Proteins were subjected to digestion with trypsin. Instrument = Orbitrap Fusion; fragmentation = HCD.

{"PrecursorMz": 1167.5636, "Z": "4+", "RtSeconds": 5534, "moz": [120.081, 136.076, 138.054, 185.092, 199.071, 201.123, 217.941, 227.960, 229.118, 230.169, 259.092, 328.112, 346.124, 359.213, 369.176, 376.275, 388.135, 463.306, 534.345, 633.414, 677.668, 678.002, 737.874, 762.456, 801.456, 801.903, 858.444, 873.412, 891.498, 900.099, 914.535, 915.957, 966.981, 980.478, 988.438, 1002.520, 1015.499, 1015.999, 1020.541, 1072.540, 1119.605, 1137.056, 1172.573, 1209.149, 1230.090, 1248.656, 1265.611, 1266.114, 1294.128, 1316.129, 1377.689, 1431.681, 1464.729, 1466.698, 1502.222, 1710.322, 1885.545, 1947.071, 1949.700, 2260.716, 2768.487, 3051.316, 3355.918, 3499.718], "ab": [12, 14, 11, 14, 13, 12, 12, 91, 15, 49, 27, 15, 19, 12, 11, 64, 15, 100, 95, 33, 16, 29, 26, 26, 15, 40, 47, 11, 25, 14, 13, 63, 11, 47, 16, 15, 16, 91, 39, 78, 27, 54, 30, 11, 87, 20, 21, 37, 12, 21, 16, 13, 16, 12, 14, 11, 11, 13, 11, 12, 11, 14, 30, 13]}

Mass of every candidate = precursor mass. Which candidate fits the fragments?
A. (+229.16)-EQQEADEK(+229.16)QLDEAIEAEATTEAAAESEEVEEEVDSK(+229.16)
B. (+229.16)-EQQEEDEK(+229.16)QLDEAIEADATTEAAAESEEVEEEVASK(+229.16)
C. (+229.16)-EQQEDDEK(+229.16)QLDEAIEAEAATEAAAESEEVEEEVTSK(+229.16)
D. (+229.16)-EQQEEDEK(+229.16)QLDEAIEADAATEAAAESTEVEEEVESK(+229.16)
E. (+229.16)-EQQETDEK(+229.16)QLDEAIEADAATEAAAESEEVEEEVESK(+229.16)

Answer: B

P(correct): 99%
Assigned peaks: int LD-CO = 201.123, int LD = 229.118, whole tag = 230.169, int EE = 259.092, int ESE-H2O = 328.112, int ESE = 346.124, b1 = 359.213, y1 = 376.275, int EEE = 388.135, y2 = 463.306, y3 = 534.345, y4 = 633.414, b8^2 = 737.874, y5 = 762.456, b9^2 = 801.903, b10^2 = 858.444, b5 = 873.412, y6 = 891.498, b11^2 = 915.957, b12^2 = 980.478, b6 = 988.438, y7-H2O = 1002.520, b13^2 = 1015.999, y7 = 1020.541, b14^2 = 1072.540, y8 = 1119.605, b15^2 = 1137.056, b16^2 = 1172.573, b17^2 = 1230.090, y9 = 1248.656, b18^2 = 1265.611, b18^2 iso1 = 1266.114, b19^2 = 1316.129, y10 = 1377.689, y11 = 1464.729, b22^2 = 1466.698, b23^2 = 1502.222